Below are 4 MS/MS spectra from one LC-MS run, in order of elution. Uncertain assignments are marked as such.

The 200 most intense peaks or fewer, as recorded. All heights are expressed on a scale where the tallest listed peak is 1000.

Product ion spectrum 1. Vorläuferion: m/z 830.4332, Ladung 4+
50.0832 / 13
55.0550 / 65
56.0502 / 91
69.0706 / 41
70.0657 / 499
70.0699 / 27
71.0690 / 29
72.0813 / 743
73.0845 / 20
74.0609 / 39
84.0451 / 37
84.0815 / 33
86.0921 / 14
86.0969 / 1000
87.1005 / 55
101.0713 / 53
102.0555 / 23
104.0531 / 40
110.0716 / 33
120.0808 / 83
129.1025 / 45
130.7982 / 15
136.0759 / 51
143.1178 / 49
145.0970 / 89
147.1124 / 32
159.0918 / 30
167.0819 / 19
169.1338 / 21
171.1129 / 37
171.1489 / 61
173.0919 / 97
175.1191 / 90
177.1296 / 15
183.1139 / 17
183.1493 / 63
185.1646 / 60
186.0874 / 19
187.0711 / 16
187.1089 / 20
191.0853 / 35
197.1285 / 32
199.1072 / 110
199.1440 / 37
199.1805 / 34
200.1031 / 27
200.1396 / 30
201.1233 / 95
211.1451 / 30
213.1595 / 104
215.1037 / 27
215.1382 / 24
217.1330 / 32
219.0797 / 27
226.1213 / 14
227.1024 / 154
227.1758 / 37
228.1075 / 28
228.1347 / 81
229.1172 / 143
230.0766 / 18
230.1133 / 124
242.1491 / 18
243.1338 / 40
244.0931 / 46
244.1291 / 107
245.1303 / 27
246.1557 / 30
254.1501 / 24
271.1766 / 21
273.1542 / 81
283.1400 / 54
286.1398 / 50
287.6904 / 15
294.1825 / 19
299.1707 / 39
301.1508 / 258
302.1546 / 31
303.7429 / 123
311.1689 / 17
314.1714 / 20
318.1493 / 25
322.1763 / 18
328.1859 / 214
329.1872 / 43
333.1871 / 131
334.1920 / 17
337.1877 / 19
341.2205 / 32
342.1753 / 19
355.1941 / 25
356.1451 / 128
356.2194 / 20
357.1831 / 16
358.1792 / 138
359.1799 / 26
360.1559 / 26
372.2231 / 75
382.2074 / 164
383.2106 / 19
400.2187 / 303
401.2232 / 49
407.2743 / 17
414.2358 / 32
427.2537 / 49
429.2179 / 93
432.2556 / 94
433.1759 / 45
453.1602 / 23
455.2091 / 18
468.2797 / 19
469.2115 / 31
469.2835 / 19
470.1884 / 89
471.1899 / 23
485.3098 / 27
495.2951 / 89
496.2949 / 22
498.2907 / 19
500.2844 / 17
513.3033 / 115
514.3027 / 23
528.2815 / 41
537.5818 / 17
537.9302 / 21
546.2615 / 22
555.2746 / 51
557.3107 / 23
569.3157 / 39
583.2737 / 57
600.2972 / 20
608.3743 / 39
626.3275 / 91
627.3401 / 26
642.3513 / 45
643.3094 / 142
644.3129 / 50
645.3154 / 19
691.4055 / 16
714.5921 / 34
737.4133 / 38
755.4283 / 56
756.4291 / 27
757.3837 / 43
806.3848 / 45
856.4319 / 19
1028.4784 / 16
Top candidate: TAGAVILEPIM[+15.9949]AVDIVVPEENLGDVMGHVSAR [more likely than not, 75%] or TAGAVILEPIMAVDIVVPEENLGDVM[+15.9949]GHVSAR [less likely, 15%]
The peaks do not settle the modification site.
Explained peaks for the leading candidate: 175.1191 is y1; 246.1557 is y2; 333.1871 is y3; 432.2556 is y4; 569.3157 is y5; 757.3837 is y7; 173.0919 is b2; 230.1133 is b3; 301.1508 is b4; 400.2187 is b5; 513.3033 is b6; 755.4283 is b8; 283.1400 is b4-18; 382.2074 is b5-18; 495.2951 is b6-18; 608.3743 is b7-18; 737.4133 is b8-18; 74.0609 is a1; 145.0970 is a2; 273.1542 is a4; 372.2231 is a5; 485.3098 is a6; 143.1178 is int. AV-28; 169.1338 is int. VP-28; 171.1129 is int. AV; 171.1489 is int. VV-28; 183.1493 is int. PI-28; 185.1646 is int. VI-28; 187.1089 is int. VS; 191.0853 is int. M[+15.9949]A-28; 197.1285 is int. VP; 199.1072 is int. EP-28; 199.1440 is int. VV; 199.1805 is int. IL-28; 200.1031 is int. AGA; 200.1396 is int. NL-28; 201.1233 is int. DI-28; 211.1451 is int. PI; 213.1595 is int. VI; 215.1037 is int. VD; 215.1382 is int. LE-28; 219.0797 is int. M[+15.9949]A; 227.1024 is int. EP; 227.1758 is int. IL; 228.1347 is int. NL; 229.1172 is int. DI; 243.1338 is int. LE; 244.0931 is int. EN; 286.1398 is int. AVD; 299.1707 is int. AGAV; 318.1493 is int. M[+15.9949]AV; 328.1859 is int. VDI; 341.2205 is int. GAVI; 356.1451 is int. PEE; 356.2194 is int. ILE; 358.1792 is int. PIM[+15.9949]; 427.2537 is int. VDIV; 429.2179 is int. PIM[+15.9949]A; 433.1759 is int. M[+15.9949]AVD; 470.1884 is int. PEEN; 528.2815 is int. PIM[+15.9949]AV; 583.2737 is int. PEENL; 643.3094 is int. PIM[+15.9949]AVD; 70.0657 is immonium P; 72.0813 is immonium V; 84.0451 is immonium E-18; 86.0969 is immonium L/I; 102.0555 is immonium E; 104.0531 is immonium M; 110.0716 is immonium H; 71.0690 is immonium P 13C; 73.0845 is immonium V 13C; 87.1005 is immonium L/I 13C; 228.1075 is int. EP 13C; 302.1546 is b4 13C; 329.1872 is int. VDI 13C; 334.1920 is y3 13C; 359.1799 is int. PIM[+15.9949] 13C; 383.2106 is b5-18 13C; 401.2232 is b5 13C; 471.1899 is int. PEEN 13C; 496.2949 is b6-18 13C; 514.3027 is b6 13C; 644.3129 is int. PIM[+15.9949]AVD 13C; 645.3154 is int. PIM[+15.9949]AVD 13C2; 756.4291 is b8 13C

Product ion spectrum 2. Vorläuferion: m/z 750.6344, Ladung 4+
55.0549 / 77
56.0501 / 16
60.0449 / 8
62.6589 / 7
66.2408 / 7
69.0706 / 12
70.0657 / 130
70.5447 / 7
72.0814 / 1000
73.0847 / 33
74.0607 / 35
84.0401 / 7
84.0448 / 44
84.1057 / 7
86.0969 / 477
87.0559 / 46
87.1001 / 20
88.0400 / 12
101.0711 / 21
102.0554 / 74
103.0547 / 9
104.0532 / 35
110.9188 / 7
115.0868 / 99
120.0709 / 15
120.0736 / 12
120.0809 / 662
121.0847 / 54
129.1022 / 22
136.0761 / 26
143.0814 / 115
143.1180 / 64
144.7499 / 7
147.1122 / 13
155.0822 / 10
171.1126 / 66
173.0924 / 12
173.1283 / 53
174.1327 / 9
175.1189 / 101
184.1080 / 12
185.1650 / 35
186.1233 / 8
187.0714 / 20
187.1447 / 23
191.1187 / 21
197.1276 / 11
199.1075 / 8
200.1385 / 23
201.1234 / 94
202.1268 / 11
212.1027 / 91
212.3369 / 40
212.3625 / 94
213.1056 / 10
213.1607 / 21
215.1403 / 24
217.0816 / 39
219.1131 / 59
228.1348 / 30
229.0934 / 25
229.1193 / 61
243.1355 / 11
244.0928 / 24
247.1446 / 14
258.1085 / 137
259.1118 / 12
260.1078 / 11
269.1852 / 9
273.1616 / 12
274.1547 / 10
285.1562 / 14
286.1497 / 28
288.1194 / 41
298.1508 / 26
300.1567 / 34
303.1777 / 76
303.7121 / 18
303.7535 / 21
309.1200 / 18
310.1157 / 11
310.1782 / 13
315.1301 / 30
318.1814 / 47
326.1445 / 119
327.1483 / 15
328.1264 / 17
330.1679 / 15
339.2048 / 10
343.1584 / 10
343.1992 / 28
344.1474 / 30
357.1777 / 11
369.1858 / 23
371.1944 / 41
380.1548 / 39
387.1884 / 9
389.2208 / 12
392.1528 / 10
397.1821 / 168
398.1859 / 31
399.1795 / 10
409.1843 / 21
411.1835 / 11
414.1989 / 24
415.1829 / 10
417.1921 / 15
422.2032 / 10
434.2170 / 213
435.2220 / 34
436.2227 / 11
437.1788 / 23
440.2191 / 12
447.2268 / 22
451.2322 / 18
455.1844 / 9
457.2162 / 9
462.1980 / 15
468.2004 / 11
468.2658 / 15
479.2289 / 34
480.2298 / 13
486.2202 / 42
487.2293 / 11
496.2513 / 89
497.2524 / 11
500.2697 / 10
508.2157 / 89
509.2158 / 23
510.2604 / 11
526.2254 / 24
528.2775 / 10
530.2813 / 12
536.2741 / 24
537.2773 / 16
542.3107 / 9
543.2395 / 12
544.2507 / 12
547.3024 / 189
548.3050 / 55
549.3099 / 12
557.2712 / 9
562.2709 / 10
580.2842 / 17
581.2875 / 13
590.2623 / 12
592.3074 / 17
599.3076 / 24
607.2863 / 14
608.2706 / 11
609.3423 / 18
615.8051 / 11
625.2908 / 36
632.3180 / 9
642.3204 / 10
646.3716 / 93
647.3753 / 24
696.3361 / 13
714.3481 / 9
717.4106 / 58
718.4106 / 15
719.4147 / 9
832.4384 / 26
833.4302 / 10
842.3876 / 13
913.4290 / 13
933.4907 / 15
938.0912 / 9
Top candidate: AADLDLNEAVFAVEPNNAVITDAVLMQR [almost certain, 99%]
Elemental formula: C130H211N35O44S; Mass error: +0.5 ppm; Bond coverage: 15 of 27
Explained peaks: 175.1189 is y1; 303.1777 is y2; 434.2170 is y3; 547.3024 is y4; 274.1547 is y4(2+); 646.3716 is y5; 717.4106 is y6; 832.4384 is y7; 933.4907 is y8; 143.0814 is b2; 258.1085 is b3; 371.1944 is b4; 486.2202 is b5; 599.3076 is b6; 842.3876 is b8; 913.4290 is b9; 286.1497 is y2-17; 417.1921 is y3-17; 530.2813 is y4-17; 115.0868 is a2; 343.1992 is a4; 143.1180 is int. AV-28; 171.1126 is int. AV; 184.1080 is int. PN-28; 185.1650 is int. VI-28; 187.0714 is int. AD; 187.1447 is int. IT-28; 191.1187 is int. FA-28; 197.1276 is int. IT-18; 200.1385 is int. LN-28; 201.1234 is int. DL-28; 212.1027 is int. PN; 213.1607 is int. VI; 215.1403 is int. IT; 217.0816 is int. TD; 219.1131 is int. FA; 228.1348 is int. LN; 229.0934 is int. NN; 229.1193 is int. DL; 244.0928 is int. NE; 247.1446 is int. VF; 260.1078 is int. MQ; 285.1562 is int. NAV; 288.1194 is int. TDA; 300.1567 is int. ADL; 315.1301 is int. NEA; 318.1814 is int. AVF; 326.1445 is int. PNN; 330.1679 is int. ITD; 344.1474 is int. DLD; 357.1777 is int. LNE; 387.1884 is int. TDAV; 389.2208 is int. AVFA; 397.1821 is int. PNNA; 414.1989 is int. NEAV; 415.1829 is int. ADLD; 447.2268 is int. EAVF; 496.2513 is int. PNNAV; 70.0657 is immonium P; 72.0814 is immonium V; 74.0607 is immonium T; 84.0448 is immonium E-18; 86.0969 is immonium L/I; 87.0559 is immonium N; 88.0400 is immonium D; 101.0711 is immonium Q; 102.0554 is immonium E; 104.0532 is immonium M; 120.0809 is immonium F; 73.0847 is immonium V 13C; 87.1001 is immonium L/I 13C; 121.0847 is immonium F 13C; 202.1268 is int. DL-28 13C; 213.1056 is int. PN 13C; 259.1118 is b3 13C; 327.1483 is int. PNN 13C; 398.1859 is int. PNNA 13C; 435.2220 is y3 13C; 436.2227 is y3 13C2; 497.2524 is int. PNNAV 13C; 548.3050 is y4 13C; 549.3099 is y4 13C2; 647.3753 is y5 13C; 718.4106 is y6 13C; 719.4147 is y6 13C2

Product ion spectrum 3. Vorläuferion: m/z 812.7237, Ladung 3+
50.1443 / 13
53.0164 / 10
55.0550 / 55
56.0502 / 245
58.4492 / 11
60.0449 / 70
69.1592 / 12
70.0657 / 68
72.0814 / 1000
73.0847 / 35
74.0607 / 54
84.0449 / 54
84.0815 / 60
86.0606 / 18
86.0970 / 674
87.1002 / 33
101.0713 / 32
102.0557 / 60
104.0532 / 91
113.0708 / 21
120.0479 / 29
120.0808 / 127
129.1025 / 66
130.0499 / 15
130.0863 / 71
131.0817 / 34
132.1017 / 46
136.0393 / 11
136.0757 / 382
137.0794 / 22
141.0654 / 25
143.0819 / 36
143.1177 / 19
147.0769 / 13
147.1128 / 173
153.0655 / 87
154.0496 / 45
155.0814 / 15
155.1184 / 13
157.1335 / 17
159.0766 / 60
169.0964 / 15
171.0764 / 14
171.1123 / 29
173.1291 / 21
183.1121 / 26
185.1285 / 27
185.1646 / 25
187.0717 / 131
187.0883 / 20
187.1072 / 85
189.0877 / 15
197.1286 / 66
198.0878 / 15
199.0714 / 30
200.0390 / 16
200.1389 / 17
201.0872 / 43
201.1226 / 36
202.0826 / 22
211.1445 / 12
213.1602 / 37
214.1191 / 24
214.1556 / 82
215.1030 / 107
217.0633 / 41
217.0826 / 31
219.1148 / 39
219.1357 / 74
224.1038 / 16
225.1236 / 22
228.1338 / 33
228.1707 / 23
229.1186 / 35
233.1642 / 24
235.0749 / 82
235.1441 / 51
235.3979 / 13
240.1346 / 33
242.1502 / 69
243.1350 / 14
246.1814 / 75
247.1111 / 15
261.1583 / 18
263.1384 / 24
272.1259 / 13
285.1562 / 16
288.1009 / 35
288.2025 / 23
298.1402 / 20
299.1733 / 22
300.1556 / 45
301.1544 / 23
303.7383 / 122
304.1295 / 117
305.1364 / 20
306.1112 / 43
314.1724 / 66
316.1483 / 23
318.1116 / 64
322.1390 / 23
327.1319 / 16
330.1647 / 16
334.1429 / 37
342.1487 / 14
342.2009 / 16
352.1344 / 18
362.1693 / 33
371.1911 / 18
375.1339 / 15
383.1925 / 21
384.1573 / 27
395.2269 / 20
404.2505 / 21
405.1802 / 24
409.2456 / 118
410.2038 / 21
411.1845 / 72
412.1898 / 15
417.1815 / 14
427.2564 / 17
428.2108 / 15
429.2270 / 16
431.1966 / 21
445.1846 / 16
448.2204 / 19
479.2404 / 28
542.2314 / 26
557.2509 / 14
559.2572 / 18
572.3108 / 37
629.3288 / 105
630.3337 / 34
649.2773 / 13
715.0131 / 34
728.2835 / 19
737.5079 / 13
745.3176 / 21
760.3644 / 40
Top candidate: QLGEMGELVASM[+15.9949]VSEVMGYYVK [more likely than not, 80%] or QLGEMGELVASMVSEVM[+15.9949]GYYVK [less likely, 10%]
The peaks do not settle the modification site.
Explained peaks for the leading candidate: 147.1128 is y1; 74.0607 is y1(2+); 246.1814 is y2; 409.2456 is y3; 572.3108 is y4; 629.3288 is y5; 760.3644 is y6; 242.1502 is b2; 299.1733 is b3; 428.2108 is b4; 559.2572 is b5; 745.3176 is b7; 129.1025 is y1-18; 130.0863 is y1-17; 228.1707 is y2-18; 225.1236 is b2-17; 410.2038 is b4-18; 411.1845 is b4-17; 542.2314 is b5-17; 728.2835 is b7-17; 101.0713 is a1; 214.1556 is a2; 131.0817 is int. AS-28; 141.0654 is int. AS-18; 143.1177 is int. LG-28; 159.0766 is int. AS; 169.0964 is int. VS-18; 171.1123 is int. LG; 185.1646 is int. LV-28; 187.0717 is int. GE; 187.1072 is int. VS; 189.0877 is int. SE-28; 199.0714 is int. SE-18; 201.1226 is int. EV-28; 213.1602 is int. LV; 217.0633 is int. SM[+15.9949]-18; 217.0826 is int. SE; 219.1148 is int. M[+15.9949]V-28; 229.1186 is int. EV; 235.0749 is int. SM[+15.9949]; 235.1441 is int. YV-28; 243.1350 is int. EL; 247.1111 is int. M[+15.9949]V; 263.1384 is int. YV; 288.1009 is int. ASM[+15.9949]-18; 298.1402 is int. VSE-18; 300.1556 is int. LGE; 306.1112 is int. ASM[+15.9949]; 316.1483 is int. VSE; 318.1116 is int. GEM; 327.1319 is int. YY; 334.1429 is int. SM[+15.9949]V; 342.2009 is int. ELV; 352.1344 is int. MGY; 375.1339 is int. GEMG; 384.1573 is int. GYY; 405.1802 is int. VASM[+15.9949]; 417.1815 is int. EVMG; 431.1966 is int. LGEM; 60.0449 is immonium S; 72.0814 is immonium V; 84.0449 is immonium E-18; 84.0815 is immonium K-17; 86.0970 is immonium L/I; 102.0557 is immonium E; 104.0532 is immonium M; 136.0757 is immonium Y; 73.0847 is immonium V 13C; 87.1002 is immonium L/I 13C; 137.0794 is immonium Y 13C; 412.1898 is b4-17 13C; 630.3337 is y5 13C

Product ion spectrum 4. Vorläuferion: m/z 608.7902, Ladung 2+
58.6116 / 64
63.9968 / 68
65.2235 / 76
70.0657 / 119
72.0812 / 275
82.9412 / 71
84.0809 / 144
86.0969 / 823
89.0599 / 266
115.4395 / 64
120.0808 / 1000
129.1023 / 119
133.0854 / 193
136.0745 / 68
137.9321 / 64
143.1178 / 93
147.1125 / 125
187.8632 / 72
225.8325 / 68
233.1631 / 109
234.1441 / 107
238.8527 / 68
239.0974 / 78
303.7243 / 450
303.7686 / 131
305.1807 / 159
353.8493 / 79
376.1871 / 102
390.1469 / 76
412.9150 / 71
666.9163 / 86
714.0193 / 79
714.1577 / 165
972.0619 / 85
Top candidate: [-17.0265]-QMFLDFFASK [highly likely, 90%]
Elemental formula: C59H81N11O15S; Mass error: +2.0 ppm; Bond coverage: 4 of 9
Explained peaks: 147.1125 is y1; 234.1441 is y2; 305.1807 is y3; 390.1469 is b3; 129.1023 is y1-18; 376.1871 is int. FLD; 84.0809 is immonium K-17; 86.0969 is immonium L/I; 120.0808 is immonium F

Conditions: Material from Fructobacillus tropaeoli was analysed. Cell-free extract separated by SEC (Superdex 200) with ICP-MS detection of Se; main peak collected, reduced (DTT), alkylated (iodoacetamide), trypsin digested on filter; nanoLC C18 90 min gradient, Q Exactive HF MS/MS. Experimental condition: strain: CRL 2034; material: cell-free extract; medium: MRSf; time: 24 h growth; extract: size-exclusion chromatography selenium peak fraction, trypsin digest. The proteins had been digested by trypsin. Mass spectrometer Q Exactive HF, fragmentation HCD.